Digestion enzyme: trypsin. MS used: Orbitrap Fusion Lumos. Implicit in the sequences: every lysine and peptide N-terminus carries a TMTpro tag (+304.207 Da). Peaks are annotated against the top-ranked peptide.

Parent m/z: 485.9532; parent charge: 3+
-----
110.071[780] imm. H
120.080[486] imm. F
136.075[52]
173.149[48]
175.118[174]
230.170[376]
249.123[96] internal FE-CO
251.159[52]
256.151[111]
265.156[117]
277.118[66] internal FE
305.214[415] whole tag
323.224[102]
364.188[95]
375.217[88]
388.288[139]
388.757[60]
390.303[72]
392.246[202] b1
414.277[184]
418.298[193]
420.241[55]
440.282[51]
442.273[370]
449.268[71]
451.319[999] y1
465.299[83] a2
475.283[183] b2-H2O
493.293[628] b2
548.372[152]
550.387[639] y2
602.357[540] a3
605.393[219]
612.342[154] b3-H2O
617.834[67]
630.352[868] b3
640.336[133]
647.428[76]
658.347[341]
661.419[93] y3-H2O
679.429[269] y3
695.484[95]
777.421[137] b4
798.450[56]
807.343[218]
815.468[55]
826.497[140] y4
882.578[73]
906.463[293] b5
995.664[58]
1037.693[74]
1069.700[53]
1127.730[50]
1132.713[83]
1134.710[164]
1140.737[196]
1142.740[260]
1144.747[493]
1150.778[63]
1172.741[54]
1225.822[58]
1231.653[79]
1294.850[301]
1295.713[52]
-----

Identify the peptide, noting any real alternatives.
STHFEVK (0.99)

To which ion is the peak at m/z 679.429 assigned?
The peak at m/z 679.429 is the ion y3, which here means the last 3 residues (EVK), charge 1+.